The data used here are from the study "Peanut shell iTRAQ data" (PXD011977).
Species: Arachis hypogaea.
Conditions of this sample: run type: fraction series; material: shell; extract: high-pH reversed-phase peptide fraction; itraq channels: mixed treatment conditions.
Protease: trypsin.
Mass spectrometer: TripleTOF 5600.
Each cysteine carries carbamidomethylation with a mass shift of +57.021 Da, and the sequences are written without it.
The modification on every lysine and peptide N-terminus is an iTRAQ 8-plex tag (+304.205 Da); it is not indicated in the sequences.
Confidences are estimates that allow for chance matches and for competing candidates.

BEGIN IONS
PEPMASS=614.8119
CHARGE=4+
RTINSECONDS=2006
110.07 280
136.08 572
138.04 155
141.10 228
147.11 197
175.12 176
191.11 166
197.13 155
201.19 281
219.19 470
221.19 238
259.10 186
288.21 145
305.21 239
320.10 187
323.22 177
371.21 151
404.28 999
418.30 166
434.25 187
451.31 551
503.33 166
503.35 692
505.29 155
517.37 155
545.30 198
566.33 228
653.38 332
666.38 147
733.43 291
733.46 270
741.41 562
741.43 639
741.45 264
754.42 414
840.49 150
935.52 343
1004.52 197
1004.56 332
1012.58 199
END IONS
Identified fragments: y1 = 451.31, y2 = 566.33, y3 = 653.38, y4 = 754.42, b1 = 404.28, b2 = 503.35, b6 = 935.52, immonium Y = 136.08, intact tag = 305.21
Peptide call: VVIGM[Oxidation]DVAASEFYTSDK (confidence 90%)
Elemental formula: C95[13C]14H174N24[15N]2O35S; Calculated monoisotopic mass: 2455.2766 Da; Matched intensity: 38%; Bond coverage: 7 of 16; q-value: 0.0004; Residues the ladder does not order: I3-D6, V7-Y13